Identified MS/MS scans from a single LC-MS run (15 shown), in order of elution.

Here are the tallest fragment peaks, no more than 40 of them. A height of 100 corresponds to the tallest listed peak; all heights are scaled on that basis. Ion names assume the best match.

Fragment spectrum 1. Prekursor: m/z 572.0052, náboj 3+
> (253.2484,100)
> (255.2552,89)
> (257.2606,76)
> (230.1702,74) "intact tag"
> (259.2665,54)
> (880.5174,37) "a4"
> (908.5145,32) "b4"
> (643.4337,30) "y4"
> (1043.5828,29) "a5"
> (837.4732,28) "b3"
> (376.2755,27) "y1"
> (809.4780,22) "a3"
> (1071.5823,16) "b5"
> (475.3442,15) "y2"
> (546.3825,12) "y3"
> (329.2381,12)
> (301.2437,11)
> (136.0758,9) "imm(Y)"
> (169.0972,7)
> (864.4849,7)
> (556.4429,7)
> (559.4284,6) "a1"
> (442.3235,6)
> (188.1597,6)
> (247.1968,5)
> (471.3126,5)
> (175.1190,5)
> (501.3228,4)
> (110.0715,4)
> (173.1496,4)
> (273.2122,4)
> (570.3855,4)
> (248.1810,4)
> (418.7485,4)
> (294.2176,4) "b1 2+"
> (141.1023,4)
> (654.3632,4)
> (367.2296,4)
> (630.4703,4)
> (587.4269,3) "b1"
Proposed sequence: [+229.1629]-K[+229.1629]C[+45.9877]TAYPAVK[+229.1629]
Match confidence: probable, 90%

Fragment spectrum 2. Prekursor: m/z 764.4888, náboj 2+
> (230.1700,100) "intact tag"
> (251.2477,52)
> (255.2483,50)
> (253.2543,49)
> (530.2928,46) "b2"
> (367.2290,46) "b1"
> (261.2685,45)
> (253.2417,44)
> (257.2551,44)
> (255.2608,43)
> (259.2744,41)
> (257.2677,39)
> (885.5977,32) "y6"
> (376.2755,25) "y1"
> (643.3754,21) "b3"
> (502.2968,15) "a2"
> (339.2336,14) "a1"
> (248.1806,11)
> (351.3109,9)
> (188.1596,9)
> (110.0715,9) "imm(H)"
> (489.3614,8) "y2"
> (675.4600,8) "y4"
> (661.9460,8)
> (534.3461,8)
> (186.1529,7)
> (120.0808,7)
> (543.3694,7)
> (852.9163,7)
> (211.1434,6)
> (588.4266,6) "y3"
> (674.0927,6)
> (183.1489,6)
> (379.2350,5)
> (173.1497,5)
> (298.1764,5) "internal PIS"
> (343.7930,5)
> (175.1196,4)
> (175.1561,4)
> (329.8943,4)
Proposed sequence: [TMT6plex]-HYLPISVIK[TMT6plex]
Match confidence: secure, 99%

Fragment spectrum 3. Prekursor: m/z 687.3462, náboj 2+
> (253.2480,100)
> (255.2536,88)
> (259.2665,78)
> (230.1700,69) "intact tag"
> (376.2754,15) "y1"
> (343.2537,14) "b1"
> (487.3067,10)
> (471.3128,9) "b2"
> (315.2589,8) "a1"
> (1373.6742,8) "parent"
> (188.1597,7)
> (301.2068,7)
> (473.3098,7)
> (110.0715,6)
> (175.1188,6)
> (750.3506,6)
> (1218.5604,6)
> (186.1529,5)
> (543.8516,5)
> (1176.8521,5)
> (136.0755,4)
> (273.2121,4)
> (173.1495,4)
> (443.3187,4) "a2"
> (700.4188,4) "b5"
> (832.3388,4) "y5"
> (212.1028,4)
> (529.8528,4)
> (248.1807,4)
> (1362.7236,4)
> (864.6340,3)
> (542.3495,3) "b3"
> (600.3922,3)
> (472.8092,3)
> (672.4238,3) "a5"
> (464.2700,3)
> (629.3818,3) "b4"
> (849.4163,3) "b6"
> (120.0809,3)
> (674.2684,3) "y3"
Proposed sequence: [+229.1629]-LQASAC[+45.9877]C[+45.9877]K[+229.1629]
Match confidence: probable, 90%

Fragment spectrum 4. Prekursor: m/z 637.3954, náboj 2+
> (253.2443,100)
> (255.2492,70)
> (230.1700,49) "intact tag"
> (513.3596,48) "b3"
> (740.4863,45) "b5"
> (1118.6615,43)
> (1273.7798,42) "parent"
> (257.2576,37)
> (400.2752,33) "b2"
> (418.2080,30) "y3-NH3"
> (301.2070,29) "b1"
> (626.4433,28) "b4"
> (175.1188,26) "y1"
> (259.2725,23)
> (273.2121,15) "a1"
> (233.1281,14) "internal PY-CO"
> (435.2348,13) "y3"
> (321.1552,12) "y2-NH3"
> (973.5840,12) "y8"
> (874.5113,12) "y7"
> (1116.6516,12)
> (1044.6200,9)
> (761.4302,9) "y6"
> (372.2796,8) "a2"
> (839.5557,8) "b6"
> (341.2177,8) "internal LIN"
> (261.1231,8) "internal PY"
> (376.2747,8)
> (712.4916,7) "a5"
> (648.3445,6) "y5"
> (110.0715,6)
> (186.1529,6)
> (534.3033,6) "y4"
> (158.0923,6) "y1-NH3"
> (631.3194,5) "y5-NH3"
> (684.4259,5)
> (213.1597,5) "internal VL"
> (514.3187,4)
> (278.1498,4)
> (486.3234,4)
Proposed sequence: [TMT6plex]-AVLINVPYR
Match confidence: secure, 99%

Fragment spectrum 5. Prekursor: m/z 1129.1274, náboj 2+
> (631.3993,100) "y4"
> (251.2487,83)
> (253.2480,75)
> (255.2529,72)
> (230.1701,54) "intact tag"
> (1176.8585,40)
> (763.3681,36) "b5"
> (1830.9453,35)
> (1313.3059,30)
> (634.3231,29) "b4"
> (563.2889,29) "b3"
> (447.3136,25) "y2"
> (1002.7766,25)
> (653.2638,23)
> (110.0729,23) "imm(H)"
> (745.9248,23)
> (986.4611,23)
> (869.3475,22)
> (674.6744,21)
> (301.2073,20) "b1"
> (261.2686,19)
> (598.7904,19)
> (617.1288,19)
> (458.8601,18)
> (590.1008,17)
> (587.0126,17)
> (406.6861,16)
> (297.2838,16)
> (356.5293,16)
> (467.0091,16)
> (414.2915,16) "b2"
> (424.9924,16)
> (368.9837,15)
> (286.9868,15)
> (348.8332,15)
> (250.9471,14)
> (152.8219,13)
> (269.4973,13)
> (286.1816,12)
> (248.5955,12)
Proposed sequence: [+229.1629]-ALC[+45.9877]AEHNVSLLTVPSAK[+229.1629]
Match confidence: probable, 90%

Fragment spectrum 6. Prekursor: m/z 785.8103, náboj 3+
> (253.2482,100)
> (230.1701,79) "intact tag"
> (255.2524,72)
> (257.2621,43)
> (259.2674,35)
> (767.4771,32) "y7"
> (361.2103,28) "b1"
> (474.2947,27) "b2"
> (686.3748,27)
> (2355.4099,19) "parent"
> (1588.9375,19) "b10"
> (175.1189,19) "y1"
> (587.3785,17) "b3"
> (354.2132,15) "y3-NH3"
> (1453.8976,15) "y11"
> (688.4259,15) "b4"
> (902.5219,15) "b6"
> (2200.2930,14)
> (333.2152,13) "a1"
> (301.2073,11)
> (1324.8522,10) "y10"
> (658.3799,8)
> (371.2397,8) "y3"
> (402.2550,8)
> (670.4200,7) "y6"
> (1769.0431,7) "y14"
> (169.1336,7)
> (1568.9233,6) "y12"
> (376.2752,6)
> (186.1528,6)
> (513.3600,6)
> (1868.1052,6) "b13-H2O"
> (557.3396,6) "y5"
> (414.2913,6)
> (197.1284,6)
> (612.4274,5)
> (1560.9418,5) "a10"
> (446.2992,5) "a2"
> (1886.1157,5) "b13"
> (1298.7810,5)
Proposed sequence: [TMT6plex]-MLLTVDESLK[TMT6plex]PLSVPVR
Match confidence: secure, 99%

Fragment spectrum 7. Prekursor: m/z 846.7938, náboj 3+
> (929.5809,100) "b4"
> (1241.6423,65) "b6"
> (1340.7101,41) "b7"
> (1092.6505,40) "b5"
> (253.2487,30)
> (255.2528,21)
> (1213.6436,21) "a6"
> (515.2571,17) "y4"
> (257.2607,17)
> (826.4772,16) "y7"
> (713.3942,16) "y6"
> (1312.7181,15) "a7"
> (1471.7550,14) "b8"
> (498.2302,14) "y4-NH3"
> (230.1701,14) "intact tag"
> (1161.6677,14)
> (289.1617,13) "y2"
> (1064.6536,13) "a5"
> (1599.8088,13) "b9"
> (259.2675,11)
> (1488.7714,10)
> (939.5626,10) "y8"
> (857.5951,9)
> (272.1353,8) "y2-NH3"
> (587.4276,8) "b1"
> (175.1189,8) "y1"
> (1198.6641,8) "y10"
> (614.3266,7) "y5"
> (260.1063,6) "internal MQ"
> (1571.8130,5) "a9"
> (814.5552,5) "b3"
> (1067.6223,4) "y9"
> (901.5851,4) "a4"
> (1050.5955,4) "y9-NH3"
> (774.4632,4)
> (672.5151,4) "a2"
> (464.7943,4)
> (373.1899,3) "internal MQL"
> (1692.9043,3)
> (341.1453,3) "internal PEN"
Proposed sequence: [+229.1629]-K[+229.1629]INDYC[+45.9877]VMQLIVVPENR
Match confidence: probable, 90%

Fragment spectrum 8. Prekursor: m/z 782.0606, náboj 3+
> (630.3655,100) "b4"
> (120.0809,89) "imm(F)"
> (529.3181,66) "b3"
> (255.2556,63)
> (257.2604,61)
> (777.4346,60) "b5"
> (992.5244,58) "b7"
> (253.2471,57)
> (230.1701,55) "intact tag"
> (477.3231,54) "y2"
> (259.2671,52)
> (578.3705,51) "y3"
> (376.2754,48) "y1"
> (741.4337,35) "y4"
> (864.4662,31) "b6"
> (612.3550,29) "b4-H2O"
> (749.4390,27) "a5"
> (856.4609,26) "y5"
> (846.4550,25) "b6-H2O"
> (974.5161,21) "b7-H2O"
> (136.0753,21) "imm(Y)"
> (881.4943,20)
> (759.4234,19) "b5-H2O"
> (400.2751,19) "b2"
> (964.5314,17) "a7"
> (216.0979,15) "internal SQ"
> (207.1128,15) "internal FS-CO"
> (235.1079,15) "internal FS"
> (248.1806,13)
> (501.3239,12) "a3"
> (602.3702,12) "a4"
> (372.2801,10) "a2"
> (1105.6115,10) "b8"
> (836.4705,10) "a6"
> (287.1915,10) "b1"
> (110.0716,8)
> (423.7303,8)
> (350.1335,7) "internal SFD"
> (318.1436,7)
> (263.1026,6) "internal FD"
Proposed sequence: [+229.1629]-GLETFSQLC[+45.9877]SFDYTTK[+229.1629]
Match confidence: probable, 90%

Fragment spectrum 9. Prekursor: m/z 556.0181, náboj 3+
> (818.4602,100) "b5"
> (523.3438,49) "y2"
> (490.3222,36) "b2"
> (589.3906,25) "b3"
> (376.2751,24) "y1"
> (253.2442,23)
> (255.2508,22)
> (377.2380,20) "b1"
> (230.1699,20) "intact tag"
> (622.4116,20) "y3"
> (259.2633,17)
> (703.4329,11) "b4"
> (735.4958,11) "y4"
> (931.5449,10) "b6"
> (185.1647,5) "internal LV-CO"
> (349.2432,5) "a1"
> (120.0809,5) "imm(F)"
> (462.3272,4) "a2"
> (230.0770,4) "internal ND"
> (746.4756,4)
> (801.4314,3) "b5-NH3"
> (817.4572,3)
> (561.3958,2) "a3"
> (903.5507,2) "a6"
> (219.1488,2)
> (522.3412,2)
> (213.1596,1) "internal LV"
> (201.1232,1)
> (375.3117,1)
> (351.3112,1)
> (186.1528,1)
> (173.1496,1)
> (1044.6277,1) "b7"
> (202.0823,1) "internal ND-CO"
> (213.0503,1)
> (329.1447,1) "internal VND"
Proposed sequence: [TMT6plex]-FLVNDILVFK[TMT6plex]
Match confidence: secure, 99%

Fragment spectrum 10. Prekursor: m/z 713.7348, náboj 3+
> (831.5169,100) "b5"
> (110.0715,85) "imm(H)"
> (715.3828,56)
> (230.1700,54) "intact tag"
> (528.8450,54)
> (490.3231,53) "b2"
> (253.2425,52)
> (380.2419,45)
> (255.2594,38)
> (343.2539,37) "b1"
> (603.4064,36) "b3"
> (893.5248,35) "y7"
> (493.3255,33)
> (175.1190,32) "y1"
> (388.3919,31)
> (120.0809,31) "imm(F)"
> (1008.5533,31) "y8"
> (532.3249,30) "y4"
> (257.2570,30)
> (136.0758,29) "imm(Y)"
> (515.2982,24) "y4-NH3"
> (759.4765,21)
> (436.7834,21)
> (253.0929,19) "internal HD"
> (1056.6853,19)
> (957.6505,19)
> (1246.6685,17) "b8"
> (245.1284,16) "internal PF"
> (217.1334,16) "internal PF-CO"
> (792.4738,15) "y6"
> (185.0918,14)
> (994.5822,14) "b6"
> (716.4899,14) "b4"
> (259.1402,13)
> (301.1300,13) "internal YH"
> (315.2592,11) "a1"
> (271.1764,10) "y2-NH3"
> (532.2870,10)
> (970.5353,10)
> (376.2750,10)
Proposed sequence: [TMT6plex]-LFILDYHDTFIPFLR
Match confidence: secure, 99%

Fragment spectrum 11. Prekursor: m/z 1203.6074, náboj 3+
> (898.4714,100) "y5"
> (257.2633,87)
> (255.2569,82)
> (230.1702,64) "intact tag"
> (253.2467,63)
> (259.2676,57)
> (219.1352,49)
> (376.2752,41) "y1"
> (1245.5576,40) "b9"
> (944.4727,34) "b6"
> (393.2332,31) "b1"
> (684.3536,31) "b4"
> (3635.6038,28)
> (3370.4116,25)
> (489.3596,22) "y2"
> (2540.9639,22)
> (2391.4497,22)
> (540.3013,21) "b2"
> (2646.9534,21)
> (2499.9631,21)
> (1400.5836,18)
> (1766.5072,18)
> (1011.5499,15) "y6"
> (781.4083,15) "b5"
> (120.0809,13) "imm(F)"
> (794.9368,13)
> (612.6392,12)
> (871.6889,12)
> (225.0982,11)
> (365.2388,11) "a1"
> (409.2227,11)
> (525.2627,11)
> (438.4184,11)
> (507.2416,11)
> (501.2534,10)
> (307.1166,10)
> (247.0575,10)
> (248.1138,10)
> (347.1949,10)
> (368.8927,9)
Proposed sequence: [+229.1629]-YFSGPYGEDVIFVANDWHSALIPC[+45.9877]YLK[+229.1629]
Match confidence: probable, 90%

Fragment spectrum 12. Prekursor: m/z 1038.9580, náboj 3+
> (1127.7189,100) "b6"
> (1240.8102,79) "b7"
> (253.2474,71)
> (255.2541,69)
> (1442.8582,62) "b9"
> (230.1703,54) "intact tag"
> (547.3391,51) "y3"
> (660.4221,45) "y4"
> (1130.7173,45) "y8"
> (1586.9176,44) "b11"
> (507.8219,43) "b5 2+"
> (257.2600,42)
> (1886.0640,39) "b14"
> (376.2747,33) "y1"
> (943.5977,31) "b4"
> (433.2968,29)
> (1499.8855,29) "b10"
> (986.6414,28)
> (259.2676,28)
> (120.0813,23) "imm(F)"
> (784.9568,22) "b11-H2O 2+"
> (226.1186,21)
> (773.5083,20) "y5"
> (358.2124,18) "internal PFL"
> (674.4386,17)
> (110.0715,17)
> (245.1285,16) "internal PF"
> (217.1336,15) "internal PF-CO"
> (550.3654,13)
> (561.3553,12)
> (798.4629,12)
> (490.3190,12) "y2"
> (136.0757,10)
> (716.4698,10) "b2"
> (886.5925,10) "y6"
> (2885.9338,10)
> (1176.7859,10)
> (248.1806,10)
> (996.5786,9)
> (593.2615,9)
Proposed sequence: [TMT6plex]-K[TMT6plex]ELNALLSDGSLADVPFLILGNK[TMT6plex]
Match confidence: probable, 90%

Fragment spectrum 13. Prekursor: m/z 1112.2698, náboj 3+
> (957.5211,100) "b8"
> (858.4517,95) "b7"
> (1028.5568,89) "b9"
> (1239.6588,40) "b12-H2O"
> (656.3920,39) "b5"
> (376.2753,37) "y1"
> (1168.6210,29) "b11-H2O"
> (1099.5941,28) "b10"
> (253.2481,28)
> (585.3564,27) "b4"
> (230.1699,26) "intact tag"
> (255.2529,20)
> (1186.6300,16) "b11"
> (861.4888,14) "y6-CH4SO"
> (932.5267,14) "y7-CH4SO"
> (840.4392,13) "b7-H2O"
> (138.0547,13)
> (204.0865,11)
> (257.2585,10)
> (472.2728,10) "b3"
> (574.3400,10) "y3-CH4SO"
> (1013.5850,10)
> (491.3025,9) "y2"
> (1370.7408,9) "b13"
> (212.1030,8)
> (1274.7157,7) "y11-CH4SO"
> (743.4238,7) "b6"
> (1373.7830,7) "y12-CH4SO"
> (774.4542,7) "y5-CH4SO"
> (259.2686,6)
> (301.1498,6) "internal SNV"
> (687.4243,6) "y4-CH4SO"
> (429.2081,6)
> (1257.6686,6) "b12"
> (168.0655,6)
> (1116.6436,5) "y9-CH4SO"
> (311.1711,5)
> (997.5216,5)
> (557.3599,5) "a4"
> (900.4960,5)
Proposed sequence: [TMT6plex]-NAGIASDVAASALVGASNVVGTAIASSLM[Oxidation]DK[TMT6plex]
Match confidence: probable, 90%

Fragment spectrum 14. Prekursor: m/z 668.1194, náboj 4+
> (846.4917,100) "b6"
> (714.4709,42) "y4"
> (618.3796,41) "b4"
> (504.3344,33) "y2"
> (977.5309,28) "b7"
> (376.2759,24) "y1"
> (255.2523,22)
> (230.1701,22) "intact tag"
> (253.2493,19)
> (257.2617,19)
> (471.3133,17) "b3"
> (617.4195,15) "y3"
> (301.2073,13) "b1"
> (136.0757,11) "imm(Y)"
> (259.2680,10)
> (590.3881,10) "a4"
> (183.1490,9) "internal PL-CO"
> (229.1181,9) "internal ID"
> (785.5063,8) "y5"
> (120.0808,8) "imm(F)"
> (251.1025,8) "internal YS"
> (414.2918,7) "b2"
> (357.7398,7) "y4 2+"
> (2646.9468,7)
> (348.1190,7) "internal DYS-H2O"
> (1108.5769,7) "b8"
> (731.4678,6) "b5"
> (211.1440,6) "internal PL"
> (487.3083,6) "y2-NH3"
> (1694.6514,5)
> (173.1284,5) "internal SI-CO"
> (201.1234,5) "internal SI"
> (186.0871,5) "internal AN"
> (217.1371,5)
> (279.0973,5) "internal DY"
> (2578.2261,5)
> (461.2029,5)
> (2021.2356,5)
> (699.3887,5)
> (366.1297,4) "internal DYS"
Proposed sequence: [TMT6plex]-AIGFIDMMIDYSIANAPLQK[TMT6plex]
Match confidence: secure, 99%

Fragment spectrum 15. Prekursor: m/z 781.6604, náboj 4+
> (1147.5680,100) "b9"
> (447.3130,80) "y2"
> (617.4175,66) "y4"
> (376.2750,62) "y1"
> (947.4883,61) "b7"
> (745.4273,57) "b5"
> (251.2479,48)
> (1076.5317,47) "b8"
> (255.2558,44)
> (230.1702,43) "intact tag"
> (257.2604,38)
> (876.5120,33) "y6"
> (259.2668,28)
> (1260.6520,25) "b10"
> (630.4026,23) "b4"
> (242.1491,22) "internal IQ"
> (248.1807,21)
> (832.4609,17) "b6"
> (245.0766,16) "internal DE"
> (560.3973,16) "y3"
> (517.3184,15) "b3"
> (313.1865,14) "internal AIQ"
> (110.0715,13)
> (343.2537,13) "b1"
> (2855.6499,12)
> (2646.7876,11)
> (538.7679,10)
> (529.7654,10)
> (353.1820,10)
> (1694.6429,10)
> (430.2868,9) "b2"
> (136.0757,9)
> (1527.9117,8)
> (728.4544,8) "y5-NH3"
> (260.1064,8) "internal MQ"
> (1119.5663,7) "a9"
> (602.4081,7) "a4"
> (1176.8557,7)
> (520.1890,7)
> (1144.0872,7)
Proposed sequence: [+229.1629]-ISSLDSDEAIQLQAC[+45.9877]LDAVMQGLAK[+229.1629]
Match confidence: probable, 90%

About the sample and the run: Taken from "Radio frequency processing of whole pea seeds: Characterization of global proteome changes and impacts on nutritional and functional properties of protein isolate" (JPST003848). In terms of species, the sample is from Lathyrus oleraceus subsp. oleraceus. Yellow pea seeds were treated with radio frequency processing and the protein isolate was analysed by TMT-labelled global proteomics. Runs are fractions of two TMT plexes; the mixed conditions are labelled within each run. The sample: material: seed protein isolate. The sample was digested using trypsin. The peptides were measured on Q Exactive.